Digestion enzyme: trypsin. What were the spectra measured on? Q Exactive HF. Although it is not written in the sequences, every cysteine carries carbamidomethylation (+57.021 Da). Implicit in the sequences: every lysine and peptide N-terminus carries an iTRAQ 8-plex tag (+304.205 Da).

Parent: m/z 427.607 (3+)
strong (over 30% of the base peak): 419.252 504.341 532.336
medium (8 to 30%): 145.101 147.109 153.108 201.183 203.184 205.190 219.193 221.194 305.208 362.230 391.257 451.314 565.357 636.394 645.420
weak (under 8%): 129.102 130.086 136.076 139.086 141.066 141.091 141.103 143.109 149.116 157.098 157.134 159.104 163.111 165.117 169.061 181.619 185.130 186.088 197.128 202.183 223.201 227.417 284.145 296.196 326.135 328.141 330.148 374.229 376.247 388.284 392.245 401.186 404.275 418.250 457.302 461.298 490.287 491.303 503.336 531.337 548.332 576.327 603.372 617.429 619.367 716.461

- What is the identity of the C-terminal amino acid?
  It is lysine (K).

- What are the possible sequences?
  GGILANK, 0.98

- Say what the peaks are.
  186.09 internal AN, 305.21 intact tag, 362.23 b1, 391.26 a2, 419.25 b2, 451.31 y1, 504.34 a3, 532.34 b3, 548.33 y2-NH3, 565.36 y2, 619.37 y3-NH3, 636.39 y3, 645.42 b4, 716.46 b5

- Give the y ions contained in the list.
  y1, y2 and y3.